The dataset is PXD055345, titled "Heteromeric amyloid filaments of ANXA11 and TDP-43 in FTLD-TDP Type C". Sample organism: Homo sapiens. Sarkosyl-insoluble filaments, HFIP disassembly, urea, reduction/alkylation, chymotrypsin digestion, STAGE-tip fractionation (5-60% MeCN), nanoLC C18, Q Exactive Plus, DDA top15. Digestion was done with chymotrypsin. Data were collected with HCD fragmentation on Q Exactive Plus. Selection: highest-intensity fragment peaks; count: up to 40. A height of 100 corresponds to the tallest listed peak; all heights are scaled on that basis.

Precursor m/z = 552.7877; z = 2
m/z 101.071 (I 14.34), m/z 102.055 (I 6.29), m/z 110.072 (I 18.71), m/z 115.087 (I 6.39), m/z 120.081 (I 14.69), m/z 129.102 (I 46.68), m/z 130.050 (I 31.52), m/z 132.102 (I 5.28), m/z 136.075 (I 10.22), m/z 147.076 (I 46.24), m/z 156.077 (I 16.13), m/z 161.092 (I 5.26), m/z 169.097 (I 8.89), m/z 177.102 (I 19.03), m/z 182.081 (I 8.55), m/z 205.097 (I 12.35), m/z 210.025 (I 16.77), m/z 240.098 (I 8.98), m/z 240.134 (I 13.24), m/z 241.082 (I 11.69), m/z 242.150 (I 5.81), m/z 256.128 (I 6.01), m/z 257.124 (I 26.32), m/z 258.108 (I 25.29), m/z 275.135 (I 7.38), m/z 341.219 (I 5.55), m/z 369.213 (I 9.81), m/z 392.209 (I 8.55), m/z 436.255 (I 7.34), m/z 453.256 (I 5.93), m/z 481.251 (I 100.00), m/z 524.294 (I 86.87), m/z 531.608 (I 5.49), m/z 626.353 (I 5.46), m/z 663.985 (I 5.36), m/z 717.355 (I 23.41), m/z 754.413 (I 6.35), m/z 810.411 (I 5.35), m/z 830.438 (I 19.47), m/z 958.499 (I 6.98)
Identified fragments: 101.071 is Q immonium, 102.055 is E immonium, 120.081 is F immonium, 130.050 is y1-NH3, 147.076 is y1, 177.102 is a2, 205.097 is b2, 256.128 is internal PSA, 257.124 is y2-H2O, 258.108 is y2-NH3, 275.135 is y2, 369.213 is internal PSAI, 717.355 is b7, 754.413 is y7-NH3, 830.438 is b8, 958.499 is b9
Best hit: GFEKPSAIQQ 90%
Monoisotopic mass: 1103.5611 Da; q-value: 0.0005; Neutral mass: 1103.561 Da; Residues whose order the peaks leave open: G1-F2, E3-A7